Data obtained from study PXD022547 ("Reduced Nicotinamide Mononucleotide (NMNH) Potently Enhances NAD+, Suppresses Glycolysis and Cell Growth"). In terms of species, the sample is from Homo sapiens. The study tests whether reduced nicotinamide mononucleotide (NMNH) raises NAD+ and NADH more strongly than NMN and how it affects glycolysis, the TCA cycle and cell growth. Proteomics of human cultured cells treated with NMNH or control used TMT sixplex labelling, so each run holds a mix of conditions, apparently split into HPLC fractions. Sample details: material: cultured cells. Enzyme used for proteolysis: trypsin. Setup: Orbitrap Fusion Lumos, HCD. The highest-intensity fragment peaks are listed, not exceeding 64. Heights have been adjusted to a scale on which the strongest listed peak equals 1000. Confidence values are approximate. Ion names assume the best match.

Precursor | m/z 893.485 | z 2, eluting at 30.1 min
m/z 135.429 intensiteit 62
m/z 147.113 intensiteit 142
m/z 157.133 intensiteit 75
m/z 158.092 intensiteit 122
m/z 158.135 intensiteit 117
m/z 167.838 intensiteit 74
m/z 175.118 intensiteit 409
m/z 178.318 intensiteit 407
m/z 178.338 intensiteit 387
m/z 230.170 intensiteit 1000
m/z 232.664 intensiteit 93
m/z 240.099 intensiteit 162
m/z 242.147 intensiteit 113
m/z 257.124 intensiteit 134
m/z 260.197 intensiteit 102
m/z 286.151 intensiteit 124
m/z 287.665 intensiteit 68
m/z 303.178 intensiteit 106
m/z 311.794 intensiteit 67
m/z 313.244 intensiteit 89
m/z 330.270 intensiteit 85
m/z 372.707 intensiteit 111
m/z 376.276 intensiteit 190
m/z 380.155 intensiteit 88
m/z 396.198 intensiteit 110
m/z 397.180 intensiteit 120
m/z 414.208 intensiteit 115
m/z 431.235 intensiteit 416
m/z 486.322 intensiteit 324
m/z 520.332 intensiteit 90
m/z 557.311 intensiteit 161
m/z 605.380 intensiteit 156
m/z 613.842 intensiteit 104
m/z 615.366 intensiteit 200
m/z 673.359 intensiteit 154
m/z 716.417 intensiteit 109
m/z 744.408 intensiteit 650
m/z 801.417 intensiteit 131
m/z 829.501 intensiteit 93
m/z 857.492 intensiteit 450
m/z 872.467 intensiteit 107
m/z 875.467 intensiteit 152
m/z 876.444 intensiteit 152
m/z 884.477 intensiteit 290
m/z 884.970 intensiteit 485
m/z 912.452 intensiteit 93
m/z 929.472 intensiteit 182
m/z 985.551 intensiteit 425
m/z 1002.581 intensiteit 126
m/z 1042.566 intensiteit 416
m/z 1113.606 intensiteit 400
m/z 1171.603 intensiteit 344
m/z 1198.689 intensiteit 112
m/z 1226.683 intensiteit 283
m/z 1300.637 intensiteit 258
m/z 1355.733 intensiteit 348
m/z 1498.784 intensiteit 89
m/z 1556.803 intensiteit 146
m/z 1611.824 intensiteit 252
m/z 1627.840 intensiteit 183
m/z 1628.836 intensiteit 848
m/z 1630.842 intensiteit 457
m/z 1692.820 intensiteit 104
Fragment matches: 175.12 -> y1 +R, 303.18 -> y2 +Q, 431.24 -> y3 +Q, 673.36 -> y5 +LE, 801.42 -> y6 +Q, 929.47 -> y7 +Q, 1042.57 -> y8 +L, 1171.60 -> y9 +E, 1300.64 -> y10 +E, 486.32 -> b2 +K(tmt)Q, 615.37 -> b3 +E, 744.41 -> b4 +E, 857.49 -> b5 +L, 985.55 -> b6 +Q, 1113.61 -> b7 +Q, 557.31 -> b7++, 1226.68 -> b8 +L, 613.84 -> b8++, 1355.73 -> b9 +E, 158.09 -> y1-NH3, 286.15 -> y2-NH3, 414.21 -> y3-NH3, 912.45 -> y7-NH3, 330.27 -> a1, 716.42 -> a4, 829.50 -> a5, 1198.69 -> a8, 884.48 -> precursor-H2O++, 884.97 -> precursor-NH3++, 257.12 -> int. QQ, 230.17 -> whole tag
Top candidate: K(tmt)QEELQQLEQQR 0.95
Chemical formula: C72[13C]4H129N22[15N]O26
Backbone bonds with an ion: 10 of 11
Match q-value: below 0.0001
Organism: Homo sapiens